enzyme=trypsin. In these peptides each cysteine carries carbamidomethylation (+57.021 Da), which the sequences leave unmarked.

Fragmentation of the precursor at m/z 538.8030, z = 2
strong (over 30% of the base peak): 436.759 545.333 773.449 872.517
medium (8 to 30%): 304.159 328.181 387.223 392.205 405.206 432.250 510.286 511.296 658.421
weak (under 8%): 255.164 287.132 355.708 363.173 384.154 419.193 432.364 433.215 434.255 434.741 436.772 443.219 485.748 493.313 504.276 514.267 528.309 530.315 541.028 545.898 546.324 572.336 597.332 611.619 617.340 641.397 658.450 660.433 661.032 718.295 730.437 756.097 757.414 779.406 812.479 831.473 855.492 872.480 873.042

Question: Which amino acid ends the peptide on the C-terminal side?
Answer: R = arginine.

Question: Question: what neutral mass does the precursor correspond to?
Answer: 1075.591 Da, found by subtracting 1.00728 from the m/z and multiplying the difference by 2.

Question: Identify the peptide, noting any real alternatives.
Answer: GFVDLLKER
Confidence: almost certain

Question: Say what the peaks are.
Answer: 287.132 [y_2-NH3], 304.159 [y_2], 328.181 [internal VDL], 387.223 [y_6 2+], 419.193 [b_4], 432.250 [y_3], 436.759 [y_7 2+], 510.286 [y_8 2+], 514.267 [b_5-H2O], 528.309 [y_4-NH3], 545.333 [y_4], 641.397 [y_5-NH3], 658.421 [y_5], 773.449 [b_7], 855.492 [y_7-NH3], 872.517 [y_7]

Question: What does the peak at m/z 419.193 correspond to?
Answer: The peak at m/z 419.193 is the ion b_4, which here means the first 4 residues (GFVD), charge 1+.

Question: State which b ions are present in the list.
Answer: b4 and b7.

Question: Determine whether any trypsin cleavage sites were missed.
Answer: Total missed: 1 (after K7).

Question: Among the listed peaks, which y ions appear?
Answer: y2, y3, y4, y5, y6, y7 and y8.